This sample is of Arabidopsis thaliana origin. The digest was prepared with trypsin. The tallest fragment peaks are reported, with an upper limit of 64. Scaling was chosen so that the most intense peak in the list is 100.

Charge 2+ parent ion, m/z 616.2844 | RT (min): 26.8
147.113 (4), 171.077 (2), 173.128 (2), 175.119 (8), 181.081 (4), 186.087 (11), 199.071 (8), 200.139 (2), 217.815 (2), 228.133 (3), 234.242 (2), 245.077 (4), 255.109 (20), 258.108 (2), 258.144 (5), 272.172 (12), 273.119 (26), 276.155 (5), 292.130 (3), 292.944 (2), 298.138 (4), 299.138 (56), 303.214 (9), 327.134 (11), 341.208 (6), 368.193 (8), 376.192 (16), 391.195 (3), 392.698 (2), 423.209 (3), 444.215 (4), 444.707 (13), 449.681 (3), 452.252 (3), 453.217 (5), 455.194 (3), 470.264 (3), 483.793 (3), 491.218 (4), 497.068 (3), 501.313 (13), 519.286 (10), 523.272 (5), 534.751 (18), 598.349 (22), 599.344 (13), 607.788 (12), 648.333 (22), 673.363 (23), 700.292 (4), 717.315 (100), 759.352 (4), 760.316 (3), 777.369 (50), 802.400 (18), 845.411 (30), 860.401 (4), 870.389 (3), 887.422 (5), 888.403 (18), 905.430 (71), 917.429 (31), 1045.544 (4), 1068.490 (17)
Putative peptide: YYQEESERK
Conf.: 99%
Could also be: none found
Modified residues: none
Formula: C53H78N14O20
Calculated mass: 1230.5517 Da
Precursor error: +2.1 ppm
Bonds covered: 7 of 8
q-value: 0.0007
What each peak is: 905.430 y7; 299.138 a2; 777.369 y6; 648.333 y5; 534.751 y8++; 888.403 y7-NH3; 1068.490 y8; 444.707 y7-NH3++; 327.134 b2; 519.286 y4; 303.214 y2; 453.217 y7++; 887.422 y7-H2O; 444.215 y7-H2O++; 147.113 y1; 759.352 y6-H2O; 455.194 b3; 292.130 internal YQ; 258.108 internal QE